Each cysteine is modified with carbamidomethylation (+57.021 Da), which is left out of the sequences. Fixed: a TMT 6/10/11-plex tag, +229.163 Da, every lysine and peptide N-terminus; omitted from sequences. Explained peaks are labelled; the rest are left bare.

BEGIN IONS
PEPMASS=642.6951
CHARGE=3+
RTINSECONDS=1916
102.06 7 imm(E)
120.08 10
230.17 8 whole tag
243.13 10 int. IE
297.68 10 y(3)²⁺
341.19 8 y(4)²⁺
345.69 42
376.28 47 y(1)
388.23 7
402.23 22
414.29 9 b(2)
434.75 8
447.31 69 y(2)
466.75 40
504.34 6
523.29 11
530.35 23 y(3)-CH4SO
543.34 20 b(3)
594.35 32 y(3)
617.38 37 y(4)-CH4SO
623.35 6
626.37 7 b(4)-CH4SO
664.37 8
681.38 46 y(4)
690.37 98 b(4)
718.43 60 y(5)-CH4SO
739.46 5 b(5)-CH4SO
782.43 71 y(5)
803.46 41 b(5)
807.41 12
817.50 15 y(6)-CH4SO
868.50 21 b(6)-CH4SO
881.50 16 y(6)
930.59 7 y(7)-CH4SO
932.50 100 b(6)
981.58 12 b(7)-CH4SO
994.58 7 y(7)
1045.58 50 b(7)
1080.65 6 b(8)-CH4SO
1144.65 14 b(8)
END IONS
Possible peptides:
1) LAEM[+15.9949]IELVTSM[+15.9949]AK, probability 0.99
Modified residues: oxidation on M4 and oxidation on M11 | Theoretical neutral mass: 1925.0619 Da | Mass error: +0.8 ppm | Matched intensity: 83% | Species: Chlamydomonas reinhardtii | Neutral mass: 1925.063 Da | Stretches of unproven order: L1-A2

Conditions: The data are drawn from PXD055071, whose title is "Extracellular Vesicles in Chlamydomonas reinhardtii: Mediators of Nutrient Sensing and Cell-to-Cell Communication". This sample is of Chlamydomonas reinhardtii origin. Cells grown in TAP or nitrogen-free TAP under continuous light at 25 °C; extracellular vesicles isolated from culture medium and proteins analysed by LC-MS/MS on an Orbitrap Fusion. Experimental condition: material: extracellular vesicles from culture medium. Peptides were produced with trypsin as the protease. Mass spectrometer: Orbitrap Fusion. Fragmentation method: HCD.